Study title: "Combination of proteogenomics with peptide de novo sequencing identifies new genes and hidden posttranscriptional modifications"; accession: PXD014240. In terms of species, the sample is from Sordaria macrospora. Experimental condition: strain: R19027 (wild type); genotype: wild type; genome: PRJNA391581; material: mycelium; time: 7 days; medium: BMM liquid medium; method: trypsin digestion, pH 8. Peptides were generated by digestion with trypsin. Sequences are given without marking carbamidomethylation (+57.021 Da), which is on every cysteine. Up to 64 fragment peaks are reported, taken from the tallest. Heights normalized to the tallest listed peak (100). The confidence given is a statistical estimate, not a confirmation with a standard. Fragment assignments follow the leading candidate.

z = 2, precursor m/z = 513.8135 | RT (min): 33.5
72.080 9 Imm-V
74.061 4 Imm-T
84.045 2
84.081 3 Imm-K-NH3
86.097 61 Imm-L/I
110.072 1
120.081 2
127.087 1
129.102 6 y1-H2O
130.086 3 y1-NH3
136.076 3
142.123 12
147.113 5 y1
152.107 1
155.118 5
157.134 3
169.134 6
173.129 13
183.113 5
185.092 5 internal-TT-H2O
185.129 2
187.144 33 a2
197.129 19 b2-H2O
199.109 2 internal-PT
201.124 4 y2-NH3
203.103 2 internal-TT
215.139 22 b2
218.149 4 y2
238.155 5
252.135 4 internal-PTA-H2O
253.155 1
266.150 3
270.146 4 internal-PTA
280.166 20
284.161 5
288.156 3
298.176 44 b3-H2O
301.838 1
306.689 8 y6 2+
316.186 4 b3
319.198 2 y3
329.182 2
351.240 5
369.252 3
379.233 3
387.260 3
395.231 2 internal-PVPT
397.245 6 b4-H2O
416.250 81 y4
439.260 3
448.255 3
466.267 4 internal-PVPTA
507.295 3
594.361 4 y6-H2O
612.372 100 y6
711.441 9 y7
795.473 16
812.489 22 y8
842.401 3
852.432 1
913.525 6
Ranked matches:
#1 ITTVPVPTAK: confident
Calculated monoisotopic mass: 1025.6121 Da; Mass error: +0.3 ppm; Intensity explained: 76%; Cleavages seen: 7 of 9; Protein: Uncharacterized protein (SMACR_07750, A0A8S8ZPU3); Location: 104-113; Order not fixed by the main ion series: I1-T2, P5-V6